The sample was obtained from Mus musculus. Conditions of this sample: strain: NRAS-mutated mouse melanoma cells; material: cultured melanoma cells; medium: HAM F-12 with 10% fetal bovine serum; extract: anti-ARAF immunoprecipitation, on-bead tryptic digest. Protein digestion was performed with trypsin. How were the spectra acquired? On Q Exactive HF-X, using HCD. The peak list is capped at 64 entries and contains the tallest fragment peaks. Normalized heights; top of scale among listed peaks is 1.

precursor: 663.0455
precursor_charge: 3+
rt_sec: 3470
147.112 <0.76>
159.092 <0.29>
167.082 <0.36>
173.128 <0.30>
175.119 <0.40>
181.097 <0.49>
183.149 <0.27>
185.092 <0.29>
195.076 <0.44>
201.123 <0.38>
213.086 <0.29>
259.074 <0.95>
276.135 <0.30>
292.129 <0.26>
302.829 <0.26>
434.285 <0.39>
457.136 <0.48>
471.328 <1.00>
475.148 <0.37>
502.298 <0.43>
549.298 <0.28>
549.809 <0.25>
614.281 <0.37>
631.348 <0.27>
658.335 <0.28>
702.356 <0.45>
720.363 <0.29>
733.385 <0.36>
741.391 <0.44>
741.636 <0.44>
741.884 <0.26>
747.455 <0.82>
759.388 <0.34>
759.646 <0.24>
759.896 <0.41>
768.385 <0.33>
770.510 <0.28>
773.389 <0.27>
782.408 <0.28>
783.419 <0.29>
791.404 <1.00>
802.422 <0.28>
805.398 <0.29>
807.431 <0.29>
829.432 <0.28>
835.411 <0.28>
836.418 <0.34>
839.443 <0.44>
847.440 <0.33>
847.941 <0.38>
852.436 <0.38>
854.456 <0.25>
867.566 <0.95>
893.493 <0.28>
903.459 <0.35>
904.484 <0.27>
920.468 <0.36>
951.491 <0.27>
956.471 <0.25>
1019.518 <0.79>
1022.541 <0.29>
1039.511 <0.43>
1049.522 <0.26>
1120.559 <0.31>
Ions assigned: y1 +K at 147.112; y4 +PVK at 471.328; y7 +SLV at 770.510; y8 +P at 867.566; y8++ at 434.285; b7 at 791.404; b8 +L at 904.484; b9 +D at 1019.518; b10 +T at 1120.559; b15++ at 807.431; b7-H2O at 773.389
First choice: FRSTGLELDTPSLVPVKK - 90%
Modifications: none
Molecular formula: C90H151N23O27
Precursor error: -0.2 ppm
Share of listed intensity explained: 25%
Backbone bonds with an ion: 8 of 17
From protein: Serine/threonine-protein phosphatase 1 regulatory subunit 10 (Ppp1r10, Q80W00)
Protein positions: 208-225
Protein's organism: Mus musculus